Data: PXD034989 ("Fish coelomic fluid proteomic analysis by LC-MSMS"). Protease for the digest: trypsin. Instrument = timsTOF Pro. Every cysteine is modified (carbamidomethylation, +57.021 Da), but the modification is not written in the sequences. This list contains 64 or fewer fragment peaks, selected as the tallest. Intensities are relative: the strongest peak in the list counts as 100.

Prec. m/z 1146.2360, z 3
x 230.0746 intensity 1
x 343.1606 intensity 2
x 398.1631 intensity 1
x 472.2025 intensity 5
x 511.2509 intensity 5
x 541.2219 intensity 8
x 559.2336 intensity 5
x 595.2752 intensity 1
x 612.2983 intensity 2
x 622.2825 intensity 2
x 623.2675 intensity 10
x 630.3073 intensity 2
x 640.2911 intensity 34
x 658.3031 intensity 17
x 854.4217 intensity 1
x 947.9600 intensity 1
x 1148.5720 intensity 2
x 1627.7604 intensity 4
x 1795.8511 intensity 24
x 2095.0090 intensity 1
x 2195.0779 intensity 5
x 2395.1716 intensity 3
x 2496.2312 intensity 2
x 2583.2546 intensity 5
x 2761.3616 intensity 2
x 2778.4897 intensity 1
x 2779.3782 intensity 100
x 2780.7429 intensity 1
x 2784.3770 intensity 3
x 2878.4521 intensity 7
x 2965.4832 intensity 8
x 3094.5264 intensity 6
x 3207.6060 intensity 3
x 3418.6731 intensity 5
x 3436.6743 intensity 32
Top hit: DNLESVPVSTTVTQAVPAPTNLNFGGVGPDHM(ox)R, probability 90%
Precursor error: +3.9 ppm
Cleavages seen: 12 of 32
Observed mass: 3435.686 Da
Order taken from the database: D1-N2, P7-V8, S9-T10, T11-V12, T13-A15, P17-A18, P19-F24, G25-R33
Peak assignments:
1627.7604: y15
1795.8511: y17
947.9600: y18^2
2195.0779: y21
2395.1716: y23
2583.2546: y25
2779.3782: y27
2878.4521: y28
2965.4832: y29
3094.5264: y30
3207.6060: y31
230.0746: b2
343.1606: b3
472.2025: b4
559.2336: b5
658.3031: b6
854.4217: b8
2496.2312: b24
2761.3616: y27-18
541.2219: b5-18
640.2911: b6-18
630.3073: a6
3436.6743: precursor